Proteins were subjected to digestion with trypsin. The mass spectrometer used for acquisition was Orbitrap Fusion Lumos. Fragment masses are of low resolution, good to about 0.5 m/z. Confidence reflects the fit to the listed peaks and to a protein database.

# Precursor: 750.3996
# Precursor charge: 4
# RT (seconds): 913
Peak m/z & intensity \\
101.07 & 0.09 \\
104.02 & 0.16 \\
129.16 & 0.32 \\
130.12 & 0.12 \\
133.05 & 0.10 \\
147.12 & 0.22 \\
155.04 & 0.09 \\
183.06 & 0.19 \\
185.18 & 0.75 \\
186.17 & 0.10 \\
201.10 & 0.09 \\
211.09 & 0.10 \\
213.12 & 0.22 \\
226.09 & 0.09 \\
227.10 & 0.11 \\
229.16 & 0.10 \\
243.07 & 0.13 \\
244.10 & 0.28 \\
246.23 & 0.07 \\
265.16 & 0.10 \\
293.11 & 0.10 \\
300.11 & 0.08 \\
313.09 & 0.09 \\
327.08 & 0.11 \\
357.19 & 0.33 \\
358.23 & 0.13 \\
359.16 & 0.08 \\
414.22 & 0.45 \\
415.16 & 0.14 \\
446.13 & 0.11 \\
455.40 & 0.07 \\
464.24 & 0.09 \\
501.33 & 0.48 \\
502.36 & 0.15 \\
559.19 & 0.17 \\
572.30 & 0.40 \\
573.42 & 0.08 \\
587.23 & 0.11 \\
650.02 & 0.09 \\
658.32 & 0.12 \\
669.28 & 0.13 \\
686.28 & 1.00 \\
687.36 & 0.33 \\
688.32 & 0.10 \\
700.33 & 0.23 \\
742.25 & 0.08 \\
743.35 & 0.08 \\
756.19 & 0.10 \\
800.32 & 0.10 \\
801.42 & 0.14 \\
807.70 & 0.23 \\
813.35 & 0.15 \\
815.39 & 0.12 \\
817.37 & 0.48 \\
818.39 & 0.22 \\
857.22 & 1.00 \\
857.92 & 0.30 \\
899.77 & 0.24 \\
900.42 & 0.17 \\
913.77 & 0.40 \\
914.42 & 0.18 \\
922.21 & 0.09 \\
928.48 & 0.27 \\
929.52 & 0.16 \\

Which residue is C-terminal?
Lysine, written K.

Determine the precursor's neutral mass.
Taking the proton mass 1.00728 off the m/z and then multiplying by 4 gives 2997.569 Da.

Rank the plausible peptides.
VISDKDLELLLDRSDLIDQMNASGPIK
Confidence in the match: 0.99

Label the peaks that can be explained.
imm. M 104.02, y1-H2O 129.16, y1 147.12, a2 185.18, b2 213.12, b3 300.11, y3 357.19, y4 414.22, y5 501.33, y5 13C 502.36, y6 572.30, y6 13C 573.42, y11^2+ or y16^3+ 587.23, b6 658.32, y7-NH3 669.28, y7 686.28, y7 13C 687.36, b13^2+ 756.19, y8-NH3 800.32, y8 817.37, y8 13C 818.39, b15^2+ 857.22, b8 900.42, b16^2+ or b25^3+ 913.77

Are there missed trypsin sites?
2, C-terminal to K5 and R13.

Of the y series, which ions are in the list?
y1, y3, y4, y5, y6, y7 and y8.

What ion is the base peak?
The peak at m/z 857.22 belongs to b15^2+, i.e. the first 15 residues (VISDKDLELLLDRSD), charge 2+.

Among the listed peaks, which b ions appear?
b2, b3, b6, b8, b13 and b15.